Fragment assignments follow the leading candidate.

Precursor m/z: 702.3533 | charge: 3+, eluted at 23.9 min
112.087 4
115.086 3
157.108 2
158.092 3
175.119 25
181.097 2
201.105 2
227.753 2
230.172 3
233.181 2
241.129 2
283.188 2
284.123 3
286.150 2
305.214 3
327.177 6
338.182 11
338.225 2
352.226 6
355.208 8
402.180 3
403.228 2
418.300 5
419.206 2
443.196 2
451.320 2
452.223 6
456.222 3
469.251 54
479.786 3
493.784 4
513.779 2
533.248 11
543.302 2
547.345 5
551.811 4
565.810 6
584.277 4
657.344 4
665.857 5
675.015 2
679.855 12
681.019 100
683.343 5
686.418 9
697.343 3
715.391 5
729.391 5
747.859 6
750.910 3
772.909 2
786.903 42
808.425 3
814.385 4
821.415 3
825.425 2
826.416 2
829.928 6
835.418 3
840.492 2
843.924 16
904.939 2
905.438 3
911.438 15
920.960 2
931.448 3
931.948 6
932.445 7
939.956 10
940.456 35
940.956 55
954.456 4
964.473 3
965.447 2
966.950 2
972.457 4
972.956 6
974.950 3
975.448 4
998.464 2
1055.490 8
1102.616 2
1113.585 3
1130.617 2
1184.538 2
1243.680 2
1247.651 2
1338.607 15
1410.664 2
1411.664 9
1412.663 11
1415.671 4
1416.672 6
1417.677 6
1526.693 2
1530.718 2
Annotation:
* 175.119 = y1
* 419.206 = y3
* 533.248 = y4
* 975.448 = y8
* 418.300 = b1
* 547.345 = b2
* 352.226 = b3++
* 493.784 = b6++
* 1130.617 = b8
* 565.810 = b8++
* 679.855 = b10++
* 729.391 = b11++
* 786.903 = b12++
* 843.924 = b13++
* 157.108 = y1-H2O
* 158.092 = y1-NH3
* 355.208 = y3-CH4SO
* 402.180 = y3-NH3
* 469.251 = y4-CH4SO
* 584.277 = y5-CH4SO
* 683.343 = y6-CH4SO
* 814.385 = y7-CH4SO
* 911.438 = y8-CH4SO
* 1055.490 = y10-CH4SO
* 1184.538 = y11-CH4SO
* 1338.607 = y13-CH4SO
* 686.418 = b3-NH3
* 840.492 = b5-NH3
* 513.779 = b7-NH3++
* 1113.585 = b8-NH3
* 835.418 = b13-NH3++
* 1102.616 = a8
* 681.019 = precursor-CH4SO+++
* 284.123 = int PGE
* 443.196 = int PMVD
* 112.087 = Imm-R-NH3
* 305.214 = cleaved tag
Leading candidate: [+304.2071]-IERPGEGSPMVDNPM[+15.9949]R, confident, 99%
Modifications: a TMTpro tag on the N-terminus and oxidation on M15
Molecular formula: C81[13C]7H146N24[15N]2O29S2
Theoretical neutral mass: 2104.0366 Da
Share of listed intensity explained: 57%
Bonds covered: 10 of 15
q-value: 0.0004
Protein: E3 ubiquitin-protein ligase UHRF1 (UHRF1, Q96T88)
Location: 280-295

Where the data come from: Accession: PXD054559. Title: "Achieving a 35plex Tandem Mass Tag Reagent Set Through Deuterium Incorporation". The sample originates from Homo sapiens. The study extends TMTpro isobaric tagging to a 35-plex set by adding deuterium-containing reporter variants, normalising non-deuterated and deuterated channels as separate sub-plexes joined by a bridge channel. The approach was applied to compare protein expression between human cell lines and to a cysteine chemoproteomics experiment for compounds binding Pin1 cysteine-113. Conditions of this sample: material: cells. Proteins were cut into peptides with trypsin. These are HCD spectra.